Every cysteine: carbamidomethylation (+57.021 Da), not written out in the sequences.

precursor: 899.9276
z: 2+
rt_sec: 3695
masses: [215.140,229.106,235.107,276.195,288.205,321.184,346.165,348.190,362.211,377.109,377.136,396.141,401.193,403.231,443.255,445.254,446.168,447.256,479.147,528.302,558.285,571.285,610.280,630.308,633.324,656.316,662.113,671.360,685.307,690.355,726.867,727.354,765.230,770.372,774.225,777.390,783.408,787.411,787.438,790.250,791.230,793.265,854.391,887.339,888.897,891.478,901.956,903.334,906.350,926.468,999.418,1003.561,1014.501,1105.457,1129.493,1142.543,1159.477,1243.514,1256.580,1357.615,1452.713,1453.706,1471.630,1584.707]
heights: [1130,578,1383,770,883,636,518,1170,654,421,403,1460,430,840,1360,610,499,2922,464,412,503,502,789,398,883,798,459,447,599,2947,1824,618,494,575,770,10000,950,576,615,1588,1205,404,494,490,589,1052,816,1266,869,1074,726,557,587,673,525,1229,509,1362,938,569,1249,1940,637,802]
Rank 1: TLLDIDNTRM[Oxidation]TLDDF, probability 70%; or other, probability 30%
Observed mass: 1797.841 Da
Assigned peaks: 215.140 [b2], 396.141 [y3], 443.255 [b4], 610.280 [y5], 671.360 [b6], 1243.514 [y10], 1471.630 [y12], 1584.707 [y13]

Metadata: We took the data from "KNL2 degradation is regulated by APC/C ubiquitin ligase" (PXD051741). Derived from Arabidopsis thaliana. Sample conditions: extract: IgG bead affinity purification, in-gel tryptic digest. Cleaved with trypsin. Instrument of acquisition: maXis.